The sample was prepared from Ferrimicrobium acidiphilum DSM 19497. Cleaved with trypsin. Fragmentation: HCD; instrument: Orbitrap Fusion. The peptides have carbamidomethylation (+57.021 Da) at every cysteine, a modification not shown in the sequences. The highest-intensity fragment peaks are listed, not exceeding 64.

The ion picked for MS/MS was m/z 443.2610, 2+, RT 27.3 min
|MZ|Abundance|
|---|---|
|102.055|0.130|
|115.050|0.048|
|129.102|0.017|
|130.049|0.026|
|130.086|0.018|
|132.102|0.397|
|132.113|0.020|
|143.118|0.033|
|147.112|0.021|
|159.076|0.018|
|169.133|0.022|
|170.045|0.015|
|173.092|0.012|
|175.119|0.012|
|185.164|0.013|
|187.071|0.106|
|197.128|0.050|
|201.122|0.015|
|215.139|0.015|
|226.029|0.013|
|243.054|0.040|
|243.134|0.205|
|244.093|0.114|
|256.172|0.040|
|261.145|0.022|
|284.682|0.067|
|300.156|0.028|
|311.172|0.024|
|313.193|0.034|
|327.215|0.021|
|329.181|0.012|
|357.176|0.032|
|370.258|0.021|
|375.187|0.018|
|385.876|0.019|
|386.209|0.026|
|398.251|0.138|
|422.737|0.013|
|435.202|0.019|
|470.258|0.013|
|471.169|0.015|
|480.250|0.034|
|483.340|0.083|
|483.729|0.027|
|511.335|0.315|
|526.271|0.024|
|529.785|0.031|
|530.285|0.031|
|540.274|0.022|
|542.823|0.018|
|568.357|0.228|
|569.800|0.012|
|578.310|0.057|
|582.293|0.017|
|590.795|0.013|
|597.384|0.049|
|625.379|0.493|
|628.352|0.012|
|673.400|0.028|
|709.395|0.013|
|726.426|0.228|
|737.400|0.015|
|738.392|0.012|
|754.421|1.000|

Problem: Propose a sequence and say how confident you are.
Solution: RVAALGGEL (secure, 99%)

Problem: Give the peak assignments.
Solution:
  102.055 Imm-E
  115.050 GG internal
  132.102 y1
  159.076 GE-28 internal
  187.071 GE internal
  243.134 y2-18
  244.093 GGE internal
  261.145 y2
  284.682 b6^2
  300.156 y3-18
  313.193 b7^2
  327.215 b3
  357.176 y4-18
  370.258 a4
  375.187 y4
  398.251 b4
  470.258 y5-18
  483.340 a5
  511.335 b5
  568.357 b6
  597.384 a7
  625.379 b7
  726.426 a8
  737.400 b8-17
  754.421 b8

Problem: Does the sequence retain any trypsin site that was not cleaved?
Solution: Total missed: 1 (after R1).

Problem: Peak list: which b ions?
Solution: b3, b4, b5, b6, b7 and b8.

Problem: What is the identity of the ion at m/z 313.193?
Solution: m/z 313.193 is due to b7^2, that is, the first 7 residues (RVAALGG), charge 2+.